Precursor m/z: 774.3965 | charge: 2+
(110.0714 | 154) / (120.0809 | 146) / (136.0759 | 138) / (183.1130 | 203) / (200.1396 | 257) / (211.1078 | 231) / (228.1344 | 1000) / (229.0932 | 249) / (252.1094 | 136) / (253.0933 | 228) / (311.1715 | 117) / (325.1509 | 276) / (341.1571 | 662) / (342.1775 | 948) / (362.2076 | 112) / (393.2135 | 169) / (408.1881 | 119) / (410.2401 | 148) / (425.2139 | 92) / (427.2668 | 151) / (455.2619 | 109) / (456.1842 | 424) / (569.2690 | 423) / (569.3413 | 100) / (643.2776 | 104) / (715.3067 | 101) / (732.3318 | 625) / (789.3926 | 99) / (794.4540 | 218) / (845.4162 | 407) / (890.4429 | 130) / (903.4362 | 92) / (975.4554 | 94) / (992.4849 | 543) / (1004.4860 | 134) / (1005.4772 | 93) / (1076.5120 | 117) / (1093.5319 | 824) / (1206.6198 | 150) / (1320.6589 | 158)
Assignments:
b2 228.1344
b3 342.1775
y9 1093.5319
y3 341.1571
y6 732.3318
y8 992.4849
y4 456.1842
y5 569.2690
y7 845.4162
b3-NH3 325.1509
a2 200.1396
int. NN 229.0932
b2-NH3 211.1078
int. DH 253.0933
y11 1320.6589
Imm-H 110.0714
a4 427.2668
y10 1206.6198
Imm-F 120.0809
Imm-Y 136.0759
int. HN 252.1094
y9-NH3 1076.5120
int. LTF 362.2076
b4 455.2619
y6-NH3 715.3067
y8-NH3 975.4554
Match: LNNLTFLYLDHNA (99%)
Chemical formula: C71H106N18O21; Theoretical neutral mass: 1546.7780 Da; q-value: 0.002; Source protein: Mimecan (OGN, P20774); Location: 212-224; Protein's organism: Homo sapiens; Termini: one end was not made by the enzyme; Order not fixed by the main ion series: L1-N2, H11-A13

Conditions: The biological material was derived from Homo sapiens. Spatial proteomics of human lumbar intervertebral discs from a young and an aged cadaver, sampling 11 locations (outer and inner annulus fibrosus, nucleus pulposus and transition zone) across three disc levels to build a reference proteome and describe age-related changes. Experimental condition: material: intervertebral disc; extract: 4M guanidine hydrochloride extract, tryptic peptides; fraction: high pH reversed-phase fraction 2. Protease: trypsin. The mass spectrometer used was Orbitrap Fusion Lumos, with HCD as the fragmentation method.